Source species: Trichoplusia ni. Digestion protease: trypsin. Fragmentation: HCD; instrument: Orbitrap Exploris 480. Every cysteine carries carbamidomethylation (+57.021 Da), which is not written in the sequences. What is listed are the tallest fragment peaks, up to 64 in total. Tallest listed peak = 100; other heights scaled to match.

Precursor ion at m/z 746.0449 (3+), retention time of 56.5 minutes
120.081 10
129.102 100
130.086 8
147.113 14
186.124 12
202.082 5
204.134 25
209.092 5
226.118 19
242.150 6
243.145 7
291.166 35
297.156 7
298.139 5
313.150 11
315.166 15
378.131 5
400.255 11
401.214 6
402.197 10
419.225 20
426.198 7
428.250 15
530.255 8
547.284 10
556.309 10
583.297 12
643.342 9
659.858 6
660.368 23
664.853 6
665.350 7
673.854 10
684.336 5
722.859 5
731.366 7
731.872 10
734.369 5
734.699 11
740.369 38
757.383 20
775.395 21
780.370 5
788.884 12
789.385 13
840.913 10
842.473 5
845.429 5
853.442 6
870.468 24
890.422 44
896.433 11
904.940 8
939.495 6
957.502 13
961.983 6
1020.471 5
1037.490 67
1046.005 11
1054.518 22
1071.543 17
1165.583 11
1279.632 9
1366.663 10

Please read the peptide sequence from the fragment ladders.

At charge 3+, a precursor m/z of 746.0449 gives a neutral mass of 2235.113 Da.

The y-ion series, read from the C-terminus, with a start of 19.018 (water plus a proton):
y1 147.113: +128.095 = K
y2 204.134: +57.021 = G
y3 291.166: +87.032 = S
y4 419.225: +128.059 = Q
y5 547.284: +128.059 = Q
y6 660.368: +113.084 = L/I
y7 775.395: +115.027 = D
y8 890.422: +115.027 = D
y9 1037.490: +147.068 = F
y10 1165.583: +128.093 = K
y11 1279.632: +114.049 = N
y12 1366.663: +87.031 = S
Intact peptide (MH+) less the final y ion: 869.46 = a gap, not read here

With a proton (1.007) as the starting point, the b ladder from the N-terminus reads:
b2 186.124: +185.117 = tentatively G + K, order unknown
b3 315.166: +129.042 = E
b4 428.250: +113.084 = L/I
b5 556.309: +128.059 = Q
b6 643.342: +87.033 = S
b7 757.383: +114.041 = N
b8 870.468: +113.085 = L/I
b9 957.502: +87.034 = S
b10 1071.543: +114.041 = N

The steps fix <gap 185.117>ELQSNLSNKFDDLQQSGK, where a mass stands for residues that they leave open. Each L may be isoleucine.

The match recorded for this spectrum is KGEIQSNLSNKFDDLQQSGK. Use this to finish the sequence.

The gap of 185.117 is KG, calculated 185.116.
The whole peptide comes to 2235.113 Da, against 2235.113 measured.

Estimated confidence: confident
Peak identities: {"147.113": "y1", "204.134": "y2", "291.166": "y3", "419.225": "y4", "547.284": "y5", "660.368": "y6", "775.395": "y7", "890.422": "y8", "1037.490": "y9", "1165.583": "y10", "583.297": "y10(2+)", "1279.632": "y11", "1366.663": "y12", "740.369": "y13(2+)", "840.913": "y15(2+)", "904.940": "y16(2+)", "684.336": "y18(3+)", "1054.518": "y19(2+)", "186.124": "b2", "315.166": "b3", "428.250": "b4", "556.309": "b5", "643.342": "b6", "757.383": "b7", "870.468": "b8", "957.502": "b9", "1071.543": "b10", "673.854": "b12(2+)", "731.366": "b13(2+)", "788.884": "b14(2+)", "845.429": "b15(2+)", "129.102": "y1-H2O", "130.086": "y1-NH3", "401.214": "y4-H2O", "402.197": "y4-NH3", "530.255": "y5-NH3", "1020.471": "y9-NH3", "896.433": "y16-NH3(2+)", "1046.005": "y19-NH3(2+)", "297.156": "b3-H2O", "298.139": "b3-NH3", "853.442": "b8-NH3", "939.495": "b9-H2O", "664.853": "b12-H2O(2+)", "665.350": "b12-NH3(2+)", "722.859": "b13-NH3(2+)", "780.370": "b14-NH3(2+)", "400.255": "a4", "842.473": "a8", "202.082": "SN internal", "242.150": "IQ internal", "243.145": "NK internal", "378.131": "FDD internal", "120.081": "imm. F", "731.872": "b13(2+) 13C", "789.385": "b14(2+) 13C"}